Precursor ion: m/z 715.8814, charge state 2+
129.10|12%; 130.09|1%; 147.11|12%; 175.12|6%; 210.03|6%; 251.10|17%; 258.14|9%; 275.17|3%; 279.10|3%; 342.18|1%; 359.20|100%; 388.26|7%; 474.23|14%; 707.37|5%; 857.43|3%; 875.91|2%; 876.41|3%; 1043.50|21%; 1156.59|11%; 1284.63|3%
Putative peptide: GQSLLRSDADLQK
Certainty: 0.90
Molecular formula: C59H103N19O22; Theoretical neutral mass: 1429.7525 Da; Mass error: -3.0 ppm; Bonds covered: 4 of 12; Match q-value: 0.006; Protein match: Formate-dependent phosphoribosylglycinamide formyltransferase (purT, Q88MW1); Position in protein: 164-176; Organism: Pseudomonas putida
What each peak is: 1043.50 [b10] | 147.11 [y1] | 129.10 [y1-H2O] | 1156.59 [b11] | 258.14 [y2-NH3] | 388.26 [y3] | 707.37 [precursor-NH3++] | 857.43 [b8] | 275.17 [y2] | 1284.63 [b12] | 130.09 [y1-NH3]

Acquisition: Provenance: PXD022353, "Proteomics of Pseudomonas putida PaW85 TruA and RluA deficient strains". Source organism: Pseudomonas putida KT2440. Sample details: strain: PaW85 (KT2440 isogenic); material: whole cells; genotype: truA deletion; medium: M9 glucose + casamino acids; time: mid-log phase. Digested with trypsin. MS instrument: LTQ Orbitrap XL.